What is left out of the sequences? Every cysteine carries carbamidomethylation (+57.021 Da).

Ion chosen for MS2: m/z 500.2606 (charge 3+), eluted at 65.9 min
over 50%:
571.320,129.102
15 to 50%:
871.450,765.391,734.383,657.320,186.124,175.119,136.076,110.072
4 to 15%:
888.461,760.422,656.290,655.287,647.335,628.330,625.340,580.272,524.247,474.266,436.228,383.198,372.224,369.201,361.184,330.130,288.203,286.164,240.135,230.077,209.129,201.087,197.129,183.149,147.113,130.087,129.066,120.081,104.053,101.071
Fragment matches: 110.072 imm H, 120.081 b3-H2O²⁺, 136.076 imm Y, 175.119 y1, 186.124 b2, 201.087 internal-AE, 240.135 b3-NH3, 286.164 y5²⁺, 330.130 internal-AEE, 361.184 y3, 383.198 b7²⁺, 436.228 y7²⁺, 474.266 y4, 571.320 y5, 628.330 b6, 734.383 y6, 765.391 b7, 871.450 y7
Sequences that fit: {"GKAEELHYPLGER": "99%"}
Elemental formula: C66H103N19O21; Error: +1.6 ppm; Bonds covered: 7 of 12; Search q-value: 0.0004; Taxon: Homo sapiens; Neutral mass: 1497.760 Da; Residues the ladder does not order: G1-K2, A3-L6, G11-E12

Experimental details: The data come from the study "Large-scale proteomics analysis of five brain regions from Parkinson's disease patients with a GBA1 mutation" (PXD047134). In terms of species, the sample is from Homo sapiens. The sample: material: brain tissue; clinical group: control. The proteins were cleaved with trypsin. Precursors were fragmented using HCD; instrument: Q Exactive HF.